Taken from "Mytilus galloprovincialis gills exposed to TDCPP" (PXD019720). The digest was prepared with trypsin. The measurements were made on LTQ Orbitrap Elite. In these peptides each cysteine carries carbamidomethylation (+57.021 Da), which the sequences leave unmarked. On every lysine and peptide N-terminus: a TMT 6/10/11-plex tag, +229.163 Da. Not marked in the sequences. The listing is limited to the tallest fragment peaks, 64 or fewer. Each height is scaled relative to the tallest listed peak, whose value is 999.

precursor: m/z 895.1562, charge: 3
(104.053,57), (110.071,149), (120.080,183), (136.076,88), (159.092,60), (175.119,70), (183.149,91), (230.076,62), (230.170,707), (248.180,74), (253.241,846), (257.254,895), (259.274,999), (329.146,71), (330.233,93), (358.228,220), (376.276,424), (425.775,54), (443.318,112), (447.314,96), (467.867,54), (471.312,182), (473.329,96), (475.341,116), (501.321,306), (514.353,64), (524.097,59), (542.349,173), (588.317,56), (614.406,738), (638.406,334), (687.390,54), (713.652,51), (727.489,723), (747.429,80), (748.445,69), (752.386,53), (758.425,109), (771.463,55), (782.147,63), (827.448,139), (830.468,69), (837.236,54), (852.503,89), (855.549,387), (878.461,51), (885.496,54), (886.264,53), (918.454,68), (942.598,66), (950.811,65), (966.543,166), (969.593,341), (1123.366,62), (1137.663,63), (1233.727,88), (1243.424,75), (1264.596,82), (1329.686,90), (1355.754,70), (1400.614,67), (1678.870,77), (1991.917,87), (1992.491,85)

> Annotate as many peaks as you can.
376.28 [y1], 475.34 [y2], 638.41 [y3], 852.50 [y5], 966.54 [y6], 501.32 [b3], 614.41 [b4], 727.49 [b5], 855.55 [b6], 969.59 [b7], 473.33 [a3], 329.15 [int. VND], 104.05 [immonium M], 120.08 [immonium F], 136.08 [immonium Y], 230.17 [intact tag]

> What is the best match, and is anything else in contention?
ATVLLQNMNDFAAVNDVYVK
Reliability: 0.99
Other candidates: nothing close